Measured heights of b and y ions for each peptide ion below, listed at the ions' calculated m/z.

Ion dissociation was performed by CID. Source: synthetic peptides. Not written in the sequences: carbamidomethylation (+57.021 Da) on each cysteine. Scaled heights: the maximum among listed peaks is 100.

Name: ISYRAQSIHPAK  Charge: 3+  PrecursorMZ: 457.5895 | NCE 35
(919.500, 1%) (b8)
(806.416, 1%) (b7)
(652.378, 3%) (y6)
(629.339, 100%) (y11²⁺)
(612.828, 4%) (b11²⁺)
(585.823, 34%) (y10²⁺)
(577.309, 6%) (b10²⁺)
(565.346, 2%) (y5)
(528.783, 4%) (b9²⁺)
(504.291, 2%) (y9²⁺)
(360.195, 1%) (b6²⁺)
(315.203, 5%) (y3)
(201.123, 5%) (b2)

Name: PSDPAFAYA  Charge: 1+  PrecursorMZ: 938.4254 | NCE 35
(849.378, 100%) (b8)
(841.373, 2%) (y8)
(754.341, 6%) (y7)
(686.314, 72%) (b7)
(639.314, 27%) (y6)
(615.277, 25%) (b6)
(468.209, 5%) (b5)
(300.119, 4%) (b3)

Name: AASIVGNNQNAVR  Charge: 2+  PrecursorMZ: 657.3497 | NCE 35
(1139.580, 10%) (b12)
(1084.586, 2%) (y10)
(1040.512, 6%) (b11)
(971.502, 42%) (y9)
(969.475, 4%) (b10)
(872.433, 100%) (y8)
(855.432, 9%) (b9)
(815.412, 20%) (y7)
(727.373, 3%) (b8)
(701.369, 9%) (y6)
(613.330, 7%) (b7)
(587.326, 10%) (y5)
(586.313, 25%) (y11²⁺)
(542.797, 12%) (y10²⁺)
(499.287, 2%) (b6)
(486.254, 14%) (y9²⁺)
(459.267, 16%) (y4)
(442.266, 16%) (b5)
(436.720, 1%) (y8²⁺)
(345.224, 7%) (y3)
(343.198, 9%) (b4)
(274.187, 9%) (y2)

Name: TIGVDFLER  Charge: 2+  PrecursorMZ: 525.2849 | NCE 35
(835.431, 100%) (y7)
(778.409, 3%) (y6)
(679.341, 22%) (y5)
(564.314, 4%) (y4)
(486.256, 3%) (b5)
(474.761, 2%) (y8²⁺)
(418.219, 1%) (y7²⁺)
(417.246, 2%) (y3)
(371.229, 7%) (b4)
(304.162, 2%) (y2)
(272.160, 3%) (b3)
(215.139, 18%) (b2)

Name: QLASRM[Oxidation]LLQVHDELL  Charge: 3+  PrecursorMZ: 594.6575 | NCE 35
(853.441, 9%) (y7)
(827.453, 41%) (y14²⁺)
(825.935, 100%) (b14²⁺)
(770.911, 30%) (y13²⁺)
(769.393, 25%) (b13²⁺)
(735.393, 7%) (y12²⁺)
(725.383, 5%) (y6)
(647.358, 2%) (b11²⁺)
(626.314, 5%) (y5)
(578.829, 5%) (b10²⁺)
(529.295, 11%) (b9²⁺)
(489.255, 2%) (y4)
(465.266, 7%) (b8²⁺)
(400.219, 5%) (b4)
(245.186, 9%) (y2)

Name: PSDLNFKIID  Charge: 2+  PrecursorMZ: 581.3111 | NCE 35
(1064.562, 13%) (y9)
(1028.578, 10%) (b9)
(977.530, 16%) (y8)
(915.493, 53%) (b8)
(862.503, 12%) (y7)
(802.409, 28%) (b7)
(749.419, 27%) (y6)
(674.314, 37%) (b6)
(635.376, 14%) (y5)
(532.785, 6%) (y9²⁺)
(527.246, 22%) (b5)
(514.792, 100%) (b9²⁺)
(489.269, 5%) (y8²⁺)
(488.308, 16%) (y4)
(458.250, 42%) (b8²⁺)
(431.755, 4%) (y7²⁺)
(413.203, 14%) (b4)
(401.708, 4%) (b7²⁺)
(360.213, 4%) (y3)
(300.119, 14%) (b3)
(247.129, 16%) (y2)
(185.092, 4%) (b2)

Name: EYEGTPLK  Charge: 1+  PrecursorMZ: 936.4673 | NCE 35
(807.425, 21%) (y7)
(790.362, 11%) (b7)
(677.278, 1%) (b6)
(644.361, 11%) (y6)
(580.225, 4%) (b5)
(515.319, 32%) (y5)
(479.177, 5%) (b4)
(458.297, 5%) (y4)
(357.250, 100%) (y3)

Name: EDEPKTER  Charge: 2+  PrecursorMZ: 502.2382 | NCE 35
(874.427, 2%) (y7)
(829.357, 12%) (b7)
(759.400, 10%) (y6)
(630.357, 100%) (y5)
(533.304, 7%) (y4)
(471.172, 14%) (b4)
(437.717, 58%) (y7²⁺)
(415.182, 2%) (b7²⁺)
(405.209, 22%) (y3)
(380.203, 22%) (y6²⁺)
(374.119, 14%) (b3)
(315.682, 77%) (y5²⁺)
(304.162, 7%) (y2)
(245.077, 11%) (b2)
(175.119, 14%) (y1)

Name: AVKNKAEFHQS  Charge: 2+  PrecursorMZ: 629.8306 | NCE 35
(1088.548, 6%) (y9)
(1025.553, 27%) (b9)
(960.453, 19%) (y8)
(888.494, 14%) (b8)
(846.410, 12%) (y7)
(741.425, 16%) (b7)
(718.315, 20%) (y6)
(647.278, 8%) (y5)
(612.383, 40%) (b6)
(594.312, 18%) (y10²⁺)
(577.309, 100%) (b10²⁺)
(544.778, 37%) (y9²⁺)
(541.346, 8%) (b5)
(518.236, 26%) (y4)
(513.280, 19%) (b9²⁺)
(480.730, 2%) (y8²⁺)
(413.251, 14%) (b4)
(371.167, 15%) (y3)
(299.208, 4%) (b3)
(234.108, 8%) (y2)

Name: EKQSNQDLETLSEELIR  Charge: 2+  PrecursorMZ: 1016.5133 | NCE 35
(1857.908, 8%) (b16)
(1774.882, 8%) (y15)
(1744.824, 3%) (b15)
(1646.823, 42%) (y14)
(1631.740, 8%) (b14)
(1559.791, 21%) (y13)
(1502.697, 6%) (b13)
(1445.748, 26%) (y12)
(1373.654, 7%) (b12)
(1317.690, 60%) (y11)
(1286.622, 15%) (b11)
(1202.663, 79%) (y10)
(1173.538, 5%) (b10)
(1089.579, 77%) (y9)
(1072.491, 19%) (b9)
(960.536, 91%) (y8)
(951.992, 50%) (y16²⁺)
(943.448, 14%) (b8)
(929.457, 2%) (b16²⁺)
(887.945, 15%) (y15²⁺)
(872.915, 6%) (b15²⁺)
(859.488, 40%) (y7)
(830.364, 22%) (b7)
(816.373, 1%) (b14²⁺)
(780.399, 3%) (y13²⁺)
(751.852, 1%) (b13²⁺)
(746.404, 100%) (y6)
(723.378, 21%) (y12²⁺)
(715.337, 5%) (b6)
(659.372, 19%) (y5)
(601.835, 3%) (y10²⁺)
(587.278, 6%) (b5)
(545.293, 2%) (y9²⁺)
(530.330, 27%) (y4)
(473.235, 3%) (b4)
(472.228, 3%) (b8²⁺)
(401.287, 9%) (y3)
(386.203, 12%) (b3)
(288.203, 1%) (y2)